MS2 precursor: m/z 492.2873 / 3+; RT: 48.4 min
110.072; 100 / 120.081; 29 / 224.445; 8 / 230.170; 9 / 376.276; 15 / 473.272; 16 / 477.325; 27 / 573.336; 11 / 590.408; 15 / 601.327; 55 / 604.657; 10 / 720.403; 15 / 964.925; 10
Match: (+229.16)-GWQFHLTK(+229.16)
Confidence: 0.99
Chemical formula: C65[13C]8H109N15[15N]2O15; Theoretical neutral mass: 1473.8498 Da; Precursor error: -6.6 ppm; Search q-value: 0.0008; Protein match: Beta-2-microglobulin (b2m, Q04475); Location: 78-85; Protein's organism: Danio rerio; Observed mass: 1473.840 Da; Stretches of unproven order: G1-W2, F4-H5
Fragment annotation:
376.276	y1
477.325	y2
590.408	y3
473.272	b2
601.327	b3
573.336	a3
110.072	H immonium
120.081	F immonium
230.170	intact tag

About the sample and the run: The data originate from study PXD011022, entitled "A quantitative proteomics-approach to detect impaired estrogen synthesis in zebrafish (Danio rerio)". Origin (species): Danio rerio. The sample: material: testis; time: 21 days exposure. The proteins were cleaved with trypsin. Data were collected on Q Exactive.